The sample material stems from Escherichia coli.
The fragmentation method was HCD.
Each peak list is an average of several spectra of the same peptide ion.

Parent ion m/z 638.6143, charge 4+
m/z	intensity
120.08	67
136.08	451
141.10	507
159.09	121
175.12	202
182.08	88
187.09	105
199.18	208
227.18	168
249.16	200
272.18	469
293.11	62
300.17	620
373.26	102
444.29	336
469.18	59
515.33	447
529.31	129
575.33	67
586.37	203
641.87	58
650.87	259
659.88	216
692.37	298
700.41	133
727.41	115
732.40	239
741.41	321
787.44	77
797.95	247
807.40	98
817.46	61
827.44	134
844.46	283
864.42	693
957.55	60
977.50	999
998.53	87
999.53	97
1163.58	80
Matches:
1) IIIASHRPDITTYLLGSNAAAVVR (confidence 0.99)
Mods: none
Formula: C114H191N33O33
Matched intensity: 45%
Taxon: Escherichia coli
Fragment ions:
  136.08 immonium Y
  175.12 y1
  199.18 a2
  227.18 b2
  373.26 y3
  444.29 y4
  515.33 y5
  586.37 y6
  650.87 b12-H2O 2+
  659.88 b12 2+
  700.41 y7
  732.40 b13-H2O 2+
  741.41 b13 2+
  787.44 y8
  797.95 b14 2+
  827.44 y9-NH3
  844.46 y9
  957.55 y10